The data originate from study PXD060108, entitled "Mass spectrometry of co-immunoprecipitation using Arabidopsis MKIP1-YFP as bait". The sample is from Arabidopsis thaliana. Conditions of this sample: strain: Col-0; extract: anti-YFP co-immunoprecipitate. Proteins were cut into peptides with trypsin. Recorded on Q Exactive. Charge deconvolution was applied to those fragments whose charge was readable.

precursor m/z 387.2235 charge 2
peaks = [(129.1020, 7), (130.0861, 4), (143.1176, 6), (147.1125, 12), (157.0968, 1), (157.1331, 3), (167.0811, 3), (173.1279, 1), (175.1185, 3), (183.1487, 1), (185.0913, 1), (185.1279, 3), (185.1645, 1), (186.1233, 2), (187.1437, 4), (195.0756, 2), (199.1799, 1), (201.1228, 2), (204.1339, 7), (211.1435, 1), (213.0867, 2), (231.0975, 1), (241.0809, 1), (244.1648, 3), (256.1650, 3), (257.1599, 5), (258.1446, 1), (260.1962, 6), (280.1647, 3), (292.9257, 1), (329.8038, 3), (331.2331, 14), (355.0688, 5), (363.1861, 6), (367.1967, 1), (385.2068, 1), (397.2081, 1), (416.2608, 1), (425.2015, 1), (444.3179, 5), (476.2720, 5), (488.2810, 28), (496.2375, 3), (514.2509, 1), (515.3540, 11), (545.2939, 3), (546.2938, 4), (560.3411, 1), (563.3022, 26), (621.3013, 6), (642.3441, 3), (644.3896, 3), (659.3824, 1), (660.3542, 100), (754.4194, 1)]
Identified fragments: 147.1125: y(1) +K | 363.1861: y(3) +SE | 476.2720: y(4) +L | 563.3022: y(5) +S | 660.3542: y(6) +P | 211.1435: b(2) +IP | 129.1020: y(1)-H2O | 130.0861: y(1)-NH3 | 258.1446: y(2)-H2O | 545.2939: y(5)-H2O | 642.3441: y(6)-H2O | 280.1647: b(3)-H2O | 183.1487: a(2) | 157.0968: int(PS-CO) | 167.0811: int(PS-H2O) | 173.1279: int(SL-CO) | 185.0913: int(PS) | 201.1228: int(SL) | 385.2068: int(PSLS) | 514.2509: int(PSLSE)
Suggested sequence: IPSLSEK - likely or LPSSIEK - long shot
Another sequence also explains some of the peaks.
Neutral mass: 772.432 Da